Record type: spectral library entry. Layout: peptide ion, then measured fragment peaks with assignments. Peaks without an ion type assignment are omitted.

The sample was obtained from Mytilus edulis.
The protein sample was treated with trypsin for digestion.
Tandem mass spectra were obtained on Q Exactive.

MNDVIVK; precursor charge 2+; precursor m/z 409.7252
72.081 424 imm. V
84.081 194 imm. K-NH3
86.096 468 imm. L/I
88.039 320 imm. D
104.053 999 imm. M
129.102 198 y1-H2O
130.086 166 y1-NH3
147.112 296 y1
228.170 19 y2-H2O
229.063 62 b2-NH3
246.090 48 b2
246.180 254 y2
328.185 113 internal-DVI
329.144 354 internal-NDV
359.263 110 y3
361.115 80 b3
442.225 115 internal-NDVI
458.333 82 y4
573.358 119 y5
670.375 66 y6-NH3
687.403 222 y6
P(correct): 99%